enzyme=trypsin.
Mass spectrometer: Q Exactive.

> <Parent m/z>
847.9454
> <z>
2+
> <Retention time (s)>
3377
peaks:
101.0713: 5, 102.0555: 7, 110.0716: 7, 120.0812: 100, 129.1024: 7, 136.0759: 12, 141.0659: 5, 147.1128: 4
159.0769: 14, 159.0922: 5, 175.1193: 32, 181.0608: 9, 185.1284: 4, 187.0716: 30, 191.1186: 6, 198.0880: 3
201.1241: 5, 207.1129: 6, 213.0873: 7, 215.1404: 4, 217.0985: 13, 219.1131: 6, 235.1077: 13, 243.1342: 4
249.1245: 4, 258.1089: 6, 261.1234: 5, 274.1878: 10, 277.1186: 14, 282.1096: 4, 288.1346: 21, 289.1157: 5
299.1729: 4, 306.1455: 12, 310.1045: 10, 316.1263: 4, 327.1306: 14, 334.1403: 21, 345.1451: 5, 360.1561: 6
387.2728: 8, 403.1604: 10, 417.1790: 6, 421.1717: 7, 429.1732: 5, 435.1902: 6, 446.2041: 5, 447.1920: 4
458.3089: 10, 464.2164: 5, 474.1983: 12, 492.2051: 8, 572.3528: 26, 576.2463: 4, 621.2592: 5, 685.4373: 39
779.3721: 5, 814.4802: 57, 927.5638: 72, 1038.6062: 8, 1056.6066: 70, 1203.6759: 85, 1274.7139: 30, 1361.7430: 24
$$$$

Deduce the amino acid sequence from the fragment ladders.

Precursor neutral mass is 1693.876 Da (m/z 847.9454, charge state 2+).

y ions in order from the C-terminus, measured from water plus a proton (19.018):
y1 175.1193: +156.1015 = R
y2 274.1878: +99.0685 = V
y3 387.2728: +113.0850 = L/I
y4 458.3089: +71.0361 = A
y5 572.3528: +114.0439 = N
y6 685.4373: +113.0845 = L/I
y7 814.4802: +129.0429 = E
y8 927.5638: +113.0836 = L/I
y9 1056.6066: +129.0428 = E
y10 1203.6759: +147.0693 = F
y11 1274.7139: +71.0380 = A
y12 1361.7430: +87.0291 = S
Difference between MH+ and the last y ion: 333.14 = perhaps F + W (order unknown)

Beginning at a proton (1.007), read the b ions from the N-terminus:
b(n) 187.0716: +186.0643 = perhaps W, or A + D, or E + G (order unknown)
b(n) 334.1403: +147.0687 = F
b(n) 421.1717: +87.0314 = S
b(n) 492.2051: +71.0334 = A

From these steps alone: [186.0643 Da]FSAFELELNALVR. Leu and Ile weigh the same, so both are written L.

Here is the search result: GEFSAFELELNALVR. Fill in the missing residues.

186.0643: GE, 186.064 by calculation
Total: 1693.868 Da calculated, 1693.876 Da from the precursor.

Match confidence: 99%
Peak labels:
mz,ion
175.1193,y1
274.1878,y2
387.2728,y3
458.3089,y4
572.3528,y5
685.4373,y6
814.4802,y7
927.5638,y8
1056.6066,y9
1203.6759,y10
1274.7139,y11
1361.7430,y12
187.0716,b2
334.1403,b3
421.1717,b4
492.2051,b5
316.1263,b3-H2O
403.1604,b4-H2O
474.1983,b5-H2O
159.0769,a2
306.1455,a3
464.2164,a5
185.1284,AL internal
191.1186,AF-CO internal
207.1129,FS-CO internal
215.1404,EL-CO internal
217.0985,FS-H2O internal
219.1131,AF internal
235.1077,FS internal
243.1342,EL internal
249.1245,EF-CO internal
277.1186,EF internal
299.1729,LNA internal
435.1902,EFSA internal
102.0555,E immonium
120.0812,F immonium